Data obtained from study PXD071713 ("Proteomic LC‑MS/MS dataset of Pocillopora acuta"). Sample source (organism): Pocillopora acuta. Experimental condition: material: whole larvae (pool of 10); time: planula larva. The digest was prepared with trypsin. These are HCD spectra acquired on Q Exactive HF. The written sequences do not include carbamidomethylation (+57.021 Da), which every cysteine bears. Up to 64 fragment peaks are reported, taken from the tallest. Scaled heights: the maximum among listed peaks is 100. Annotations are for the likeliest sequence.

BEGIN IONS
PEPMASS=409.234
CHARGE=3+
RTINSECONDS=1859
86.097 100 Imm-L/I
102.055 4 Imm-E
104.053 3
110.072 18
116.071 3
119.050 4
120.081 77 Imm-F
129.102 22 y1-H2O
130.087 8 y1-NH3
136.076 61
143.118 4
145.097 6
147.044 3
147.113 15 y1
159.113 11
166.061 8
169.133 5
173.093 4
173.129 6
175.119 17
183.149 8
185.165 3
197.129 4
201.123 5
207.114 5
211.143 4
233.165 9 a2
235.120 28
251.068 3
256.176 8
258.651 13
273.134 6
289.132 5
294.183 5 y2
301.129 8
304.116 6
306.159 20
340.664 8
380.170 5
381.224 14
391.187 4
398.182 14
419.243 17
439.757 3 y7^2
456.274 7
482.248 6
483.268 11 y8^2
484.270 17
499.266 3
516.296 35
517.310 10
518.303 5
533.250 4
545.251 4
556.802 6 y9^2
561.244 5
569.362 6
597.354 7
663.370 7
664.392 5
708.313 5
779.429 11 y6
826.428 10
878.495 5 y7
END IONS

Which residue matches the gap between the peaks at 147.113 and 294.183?
It works out to 147.070, which fits phenylalanine (F) (residue mass 147.068).

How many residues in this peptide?
10 residues long.

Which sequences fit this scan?
IFSVDKEIFK (prob. 0.99)